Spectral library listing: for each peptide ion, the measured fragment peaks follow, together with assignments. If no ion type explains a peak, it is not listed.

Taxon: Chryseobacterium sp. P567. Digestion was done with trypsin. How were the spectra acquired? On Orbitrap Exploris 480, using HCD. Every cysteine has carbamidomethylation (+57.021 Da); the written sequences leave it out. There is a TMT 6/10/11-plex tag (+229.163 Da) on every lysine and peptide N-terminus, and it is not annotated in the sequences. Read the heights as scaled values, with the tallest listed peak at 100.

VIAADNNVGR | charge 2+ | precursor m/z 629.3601
112.087   8 (Imm-R-NH3)
158.092   12 (y1-NH3)
175.119   32 (y1)
230.170   100 (tag ion)
301.244   34 (a1)
329.239   48 (b1)
442.323   26 (b2)
513.360   19 (b3)
559.294   72 (y5)
584.396   17 (b4)
620.846   11 (precursor-NH3(2+))
699.424   56 (b5)
745.358   12 (y7)
813.464   20 (b6)
816.392   31 (y8)
927.508   23 (b7)
929.478   60 (y9)
Chance of being right: 0.99

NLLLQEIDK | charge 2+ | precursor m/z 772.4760
230.170   83 (tag ion)
316.218   10 (a1)
344.213   58 (b1)
376.275   100 (y1)
429.302   29 (a2)
457.297   73 (b2)
491.302   29 (y2)
542.386   11 (a3)
570.380   84 (b3)
604.386   31 (y3)
655.468   5 (a4)
683.464   49 (b4)
715.417   4 (y4-H2O)
733.428   33 (y4)
763.470   9 (precursor-H2O(2+))
763.963   38 (precursor-NH3(2+))
783.524   5 (a5)
811.522   34 (b5)
843.475   6 (y5-H2O)
844.459   12 (y5-NH3)
861.485   39 (y5)
912.572   5 (a6)
940.565   36 (b6)
974.570   54 (y6)
1053.649   16 (b7)
1087.654   34 (y7)
1168.675   36 (b8)
1200.739   15 (y8)
Chance of being right: 0.99

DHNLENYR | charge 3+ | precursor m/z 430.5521
110.071   59 (Imm-H)
112.087   7 (Imm-R-NH3)
136.076   25 (Imm-Y)
158.092   14 (y1-NH3)
175.119   37 (y1)
230.170   8 (tag ion)
232.626   8 (b2-H2O(2+))
241.632   63 (b2(2+))
298.653   91 (b3(2+))
321.156   17 (y2-NH3)
338.183   21 (y2)
345.197   82 (b1)
355.196   8 (b4(2+))
424.878   7 (precursor-NH3(3+))
435.199   16 (y3-NH3)
452.225   67 (y3)
454.261   29 (a2)
464.245   8 (b2-H2O)
482.256   100 (b2)
563.257   24 (y4-H2O)
564.244   8 (y4-NH3)
581.268   77 (y4)
596.299   27 (b3)
694.351   37 (y5)
791.367   8 (y6-NH3)
808.394   15 (y6)
Chance of being right: 0.99

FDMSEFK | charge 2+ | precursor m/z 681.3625
120.081   14 (Imm-F)
230.170   100 (tag ion)
349.244   13 (a1)
376.276   32 (y1)
377.239   16 (b1)
492.266   63 (b2)
523.344   31 (y2)
623.307   17 (b3)
652.387   11 (y3)
672.356   7 (precursor-H2O(2+))
710.338   14 (b4)
739.419   23 (y4)
811.385   10 (a5)
839.380   33 (b5)
870.459   40 (y5)
958.451   7 (a6)
985.485   27 (y6)
986.447   17 (b6)
Chance of being right: 0.99

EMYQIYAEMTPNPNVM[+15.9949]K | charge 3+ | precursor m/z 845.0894
136.075   99 (Imm-Y)
201.087   12 (int. AE)
212.103   41 (int. PN)
230.170   61 (tag ion)
235.108   13 (int. YA)
364.150   10 (int. YAE)
376.275   44 (y1)
385.243   9 (y5-CH4SO(2+))
417.241   47 (y5(2+))
459.313   18 (y2-CH4SO)
490.253   10 (b2)
522.788   11 (y7(2+))
523.311   22 (y2)
558.383   12 (y3-CH4SO)
622.378   11 (y3)
653.316   19 (b3)
769.475   38 (y5-CH4SO)
781.372   92 (b4)
833.472   31 (y5)
894.457   100 (b5)
980.571   41 (y7-CH4SO)
1044.570   35 (y7)
1057.520   31 (b6)
1128.556   24 (b7)
1257.597   37 (b8)
Chance of being right: 0.99